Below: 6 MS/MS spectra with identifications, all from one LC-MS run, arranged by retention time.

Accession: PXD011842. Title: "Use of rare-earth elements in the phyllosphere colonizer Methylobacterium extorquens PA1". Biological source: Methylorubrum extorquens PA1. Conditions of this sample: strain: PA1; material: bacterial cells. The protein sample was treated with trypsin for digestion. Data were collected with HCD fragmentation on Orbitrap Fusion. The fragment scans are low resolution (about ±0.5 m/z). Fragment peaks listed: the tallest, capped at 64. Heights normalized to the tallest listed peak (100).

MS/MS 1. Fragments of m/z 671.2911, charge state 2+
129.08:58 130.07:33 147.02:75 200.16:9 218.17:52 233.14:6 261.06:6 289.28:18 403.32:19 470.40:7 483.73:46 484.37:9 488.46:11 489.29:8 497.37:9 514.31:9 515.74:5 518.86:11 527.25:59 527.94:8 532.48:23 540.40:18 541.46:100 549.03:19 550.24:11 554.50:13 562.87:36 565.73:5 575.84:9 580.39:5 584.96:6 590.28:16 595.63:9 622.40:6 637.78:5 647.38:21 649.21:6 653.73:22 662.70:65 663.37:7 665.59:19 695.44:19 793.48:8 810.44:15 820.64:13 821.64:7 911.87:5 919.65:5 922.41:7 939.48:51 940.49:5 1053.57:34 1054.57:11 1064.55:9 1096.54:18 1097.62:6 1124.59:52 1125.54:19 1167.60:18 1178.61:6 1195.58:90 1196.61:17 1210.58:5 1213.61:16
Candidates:
1. MEDRDYENAAK (high)
Modified residues: none | Intensity explained: 65% | Taxon: Methylorubrum extorquens | Order not shown by the fragments: R4-D5, Y6-E7
Peak annotations: 200.16 y2-H2O+ | 218.17 y2+ | 233.14 a2+ | 261.06 b2+ | 289.28 y3+ | 403.32 y4+ | 470.40 b7++ | 483.73 y8++ | 514.31 b4-H2O+ | 527.25 b8++ | 532.48 y5+ or b4+ | 541.46 y9++ | 562.87 b9++ | 647.38 b5+ | 662.70 precursor-H2O++ | 695.44 y6+ | 793.48 y7-NH3+ or b6-NH3+ | 810.44 y7+ or b6+ | 922.41 b7-NH3+ | 939.48 b7+ | 940.49 b7+ 13C | 1053.57 b8+ | 1054.57 b8+ 13C | 1064.55 y9-NH3+ | 1096.54 a9+ | 1124.59 b9+ | 1125.54 b9+ 13C | 1167.60 a10+ | 1178.61 b10-NH3+ | 1195.58 b10+ | 1196.61 b10+ 13C | 1210.58 y10+

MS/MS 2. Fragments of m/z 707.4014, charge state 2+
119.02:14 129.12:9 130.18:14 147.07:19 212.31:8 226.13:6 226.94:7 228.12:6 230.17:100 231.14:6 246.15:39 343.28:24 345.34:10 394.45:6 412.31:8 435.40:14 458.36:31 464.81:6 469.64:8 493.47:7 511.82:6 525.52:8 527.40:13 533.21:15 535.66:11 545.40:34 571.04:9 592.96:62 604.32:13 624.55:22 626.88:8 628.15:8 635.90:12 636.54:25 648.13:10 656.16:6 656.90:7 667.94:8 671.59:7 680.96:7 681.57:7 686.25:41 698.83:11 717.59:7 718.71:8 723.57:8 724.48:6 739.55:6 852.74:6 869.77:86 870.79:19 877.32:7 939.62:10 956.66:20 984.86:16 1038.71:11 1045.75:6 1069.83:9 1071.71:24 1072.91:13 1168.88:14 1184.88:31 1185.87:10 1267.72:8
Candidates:
1. TQLSDPKADLVVK (high)
Modified residues: none | Intensity explained: 69% | Taxon: Methylorubrum extorquens | Order not shown by the fragments: P6-D9
Peak annotations: 129.12 y1-H2O+ | 130.18 y1-NH3+ | 147.07 y1+ | 212.31 b2-H2O+ | 230.17 b2+ | 246.15 y2+ | 343.28 b3+ | 345.34 y3+ | 412.31 b4-H2O+ | 435.40 y8++ | 458.36 y4+ | 527.40 b5-H2O+ | 535.66 b10++ | 545.40 b5+ | 592.96 y11++ | 624.55 b6-H2O+ | 648.13 y12-H2O++ | 656.90 y12++ | 698.83 precursor-H2O++ | 852.74 y8-NH3+ | 869.77 y8+ | 870.79 y8+ 13C | 939.62 b9-NH3+ | 956.66 b9+ | 984.86 y9+ | 1069.83 b10+ | 1071.71 y10+ | 1168.88 b11+ | 1184.88 y11+ | 1185.87 y11+ 13C | 1267.72 b12+

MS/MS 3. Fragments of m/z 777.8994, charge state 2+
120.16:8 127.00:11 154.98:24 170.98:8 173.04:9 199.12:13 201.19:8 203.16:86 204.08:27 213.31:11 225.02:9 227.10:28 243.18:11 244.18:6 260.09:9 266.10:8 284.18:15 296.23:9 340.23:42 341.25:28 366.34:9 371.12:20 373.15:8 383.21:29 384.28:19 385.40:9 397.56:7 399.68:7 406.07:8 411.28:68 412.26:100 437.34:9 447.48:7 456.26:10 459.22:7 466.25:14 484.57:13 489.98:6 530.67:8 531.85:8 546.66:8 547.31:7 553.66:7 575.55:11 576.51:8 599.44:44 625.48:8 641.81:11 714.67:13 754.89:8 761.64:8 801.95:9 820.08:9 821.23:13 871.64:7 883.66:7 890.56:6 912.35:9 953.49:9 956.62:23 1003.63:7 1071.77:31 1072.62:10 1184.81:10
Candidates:
1. GPESLDEIDPEILK (high)
Modified residues: none | Intensity explained: 25% | Order not shown by the fragments: G1-P2, D6-I8, D9-E11, L13-K14
Peak annotations: 154.98 b2+ | 260.09 y2+ | 266.10 b3-H2O+ | 284.18 b3+ | 371.12 b4+ | 373.15 y3+ | 456.26 a5+ | 466.25 b5-H2O+ | 484.57 b5+ or y4-H2O+ | 599.44 y5+ or b6+ | 714.67 y6+ | 956.62 y8+ or b9+ | 1071.77 y9+ | 1072.62 y9+ 13C | 1184.81 y10+

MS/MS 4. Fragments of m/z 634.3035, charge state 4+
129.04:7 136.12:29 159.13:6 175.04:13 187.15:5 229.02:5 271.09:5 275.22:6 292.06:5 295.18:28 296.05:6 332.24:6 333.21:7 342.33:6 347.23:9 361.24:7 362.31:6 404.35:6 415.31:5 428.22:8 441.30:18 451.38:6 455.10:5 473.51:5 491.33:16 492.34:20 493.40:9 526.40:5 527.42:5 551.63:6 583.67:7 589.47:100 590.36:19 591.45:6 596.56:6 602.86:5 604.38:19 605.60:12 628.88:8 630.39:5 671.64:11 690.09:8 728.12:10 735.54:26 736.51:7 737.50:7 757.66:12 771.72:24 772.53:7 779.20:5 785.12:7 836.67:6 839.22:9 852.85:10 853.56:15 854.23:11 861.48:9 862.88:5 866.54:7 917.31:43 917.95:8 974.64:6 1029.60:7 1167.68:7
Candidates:
1. HGFLAFNEIHPDYYQIPMADR (high)
Modified residues: none | Intensity explained: 45% | Taxon: Methylorubrum extorquens | Order not shown by the fragments: H1-F3, L4-A5, F6-I9, H10-D12, A19-D20
Peak annotations: 136.12 imm. Y | 175.04 y1+ | 295.18 y5++ | 342.33 b3+ | 361.24 y3+ | 492.34 y4+ | 493.40 y4+ 13C | 526.40 b5+ | 589.47 y5+ | 590.36 y5+ 13C | 690.09 b12++ | 771.72 b13++ | 852.85 b14++ | 917.31 b15++ | 1029.60 b9+

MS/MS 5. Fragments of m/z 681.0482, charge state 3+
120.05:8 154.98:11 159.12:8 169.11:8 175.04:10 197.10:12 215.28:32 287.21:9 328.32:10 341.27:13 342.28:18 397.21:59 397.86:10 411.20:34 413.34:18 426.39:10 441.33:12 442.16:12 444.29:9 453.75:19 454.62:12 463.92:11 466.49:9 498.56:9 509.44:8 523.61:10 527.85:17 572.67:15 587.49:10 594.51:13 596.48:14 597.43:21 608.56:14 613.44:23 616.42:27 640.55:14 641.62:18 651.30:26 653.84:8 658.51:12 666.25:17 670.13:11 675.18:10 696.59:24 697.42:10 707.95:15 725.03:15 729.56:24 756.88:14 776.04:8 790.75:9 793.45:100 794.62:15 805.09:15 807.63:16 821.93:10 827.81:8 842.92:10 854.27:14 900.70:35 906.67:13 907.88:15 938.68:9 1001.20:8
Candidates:
1. IDIVVSPAIGGIIPGYETAR (fairly high)
Modified residues: none | Intensity explained: 24% | Taxon: Methylorubrum extorquens | Order not shown by the fragments: I1-I3, V5-S6, P7-I12, P14-A19
Peak annotations: 175.04 y1+ | 342.28 b3+ | 397.21 y7++ | 441.33 b4+ | 675.18 precursor-H2O+++ | 707.95 y14++ | 793.45 y7+ | 794.62 y7+ 13C | 906.67 y8+

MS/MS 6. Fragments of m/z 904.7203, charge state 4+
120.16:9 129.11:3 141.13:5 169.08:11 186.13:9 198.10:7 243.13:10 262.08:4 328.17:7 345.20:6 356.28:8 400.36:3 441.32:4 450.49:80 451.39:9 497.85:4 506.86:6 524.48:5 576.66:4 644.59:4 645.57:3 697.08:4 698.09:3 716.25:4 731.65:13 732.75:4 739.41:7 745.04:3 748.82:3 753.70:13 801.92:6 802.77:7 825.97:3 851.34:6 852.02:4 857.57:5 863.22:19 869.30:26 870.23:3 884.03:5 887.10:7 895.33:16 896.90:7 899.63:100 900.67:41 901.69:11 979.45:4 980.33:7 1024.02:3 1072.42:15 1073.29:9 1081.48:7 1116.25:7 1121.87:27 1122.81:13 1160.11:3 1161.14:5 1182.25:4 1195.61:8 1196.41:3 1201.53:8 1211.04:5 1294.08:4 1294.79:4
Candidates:
1. GQGIANPIGYFHHIPWPAADVFNTLPASNELLR (fairly high)
Modified residues: none | Intensity explained: 56% | Taxon: Methylorubrum extorquens | Order not shown by the fragments: G1-Q2, A5-H13, P15-W16, P17-D20, F22-T24, P26-A27, N29-R33
Peak annotations: 120.16 imm. F | 169.08 b2-NH3+ | 186.13 b2+ | 243.13 b3+ | 356.28 b4+ | 450.49 y8++ | 506.86 y9++ | 644.59 y5+ | 697.08 b13++ | 731.65 y6+ | 732.75 y6+ 13C | 753.70 b14++ | 895.33 b16++ | 899.63 y8+ | 900.67 y8+ 13C | 1072.42 b20++ | 1121.87 b21++